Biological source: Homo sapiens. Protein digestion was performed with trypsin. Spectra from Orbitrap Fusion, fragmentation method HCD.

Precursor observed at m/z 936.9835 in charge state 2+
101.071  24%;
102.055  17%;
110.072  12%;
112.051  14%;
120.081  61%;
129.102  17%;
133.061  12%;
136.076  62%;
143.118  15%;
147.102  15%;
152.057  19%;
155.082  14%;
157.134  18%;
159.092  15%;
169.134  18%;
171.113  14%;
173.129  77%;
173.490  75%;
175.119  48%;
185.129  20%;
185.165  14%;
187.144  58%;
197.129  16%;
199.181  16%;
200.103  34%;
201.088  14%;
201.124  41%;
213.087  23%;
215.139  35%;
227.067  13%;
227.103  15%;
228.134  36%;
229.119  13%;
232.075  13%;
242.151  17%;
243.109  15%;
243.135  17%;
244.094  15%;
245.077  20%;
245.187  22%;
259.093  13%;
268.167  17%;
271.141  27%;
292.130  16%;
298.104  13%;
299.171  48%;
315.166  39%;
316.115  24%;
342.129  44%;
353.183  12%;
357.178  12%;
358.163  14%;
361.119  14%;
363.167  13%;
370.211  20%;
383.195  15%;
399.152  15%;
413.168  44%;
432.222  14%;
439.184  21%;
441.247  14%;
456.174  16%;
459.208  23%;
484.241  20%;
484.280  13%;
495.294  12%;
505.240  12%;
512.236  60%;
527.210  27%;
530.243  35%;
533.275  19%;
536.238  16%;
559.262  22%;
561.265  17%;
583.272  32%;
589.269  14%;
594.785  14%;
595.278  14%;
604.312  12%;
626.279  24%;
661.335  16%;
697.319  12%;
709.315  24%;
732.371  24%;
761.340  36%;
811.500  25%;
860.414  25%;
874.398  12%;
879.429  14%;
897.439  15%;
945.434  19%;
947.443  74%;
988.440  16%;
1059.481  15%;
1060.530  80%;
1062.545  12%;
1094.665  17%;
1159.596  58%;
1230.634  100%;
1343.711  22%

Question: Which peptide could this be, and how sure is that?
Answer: TIEDAIAVLSVAEEAADR (99%)

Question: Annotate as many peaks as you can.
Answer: 102.055 immonium E, 175.119 y1, 187.144 a2, 197.129 b2-H2O, 215.139 b2, 298.104 int EDA-H2O, 316.115 int EDA, 358.163 int IED, 432.222 y4, 459.208 b4, 512.236 b5-H2O, 530.243 b5, 561.265 y5, 761.340 y7, 860.414 y8, 947.443 y9, 1060.530 y10, 1159.596 y11, 1230.634 y12, 1343.711 y13

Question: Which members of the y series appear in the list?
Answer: y1, y4, y5, y7, y8, y9, y10, y11, y12 and y13.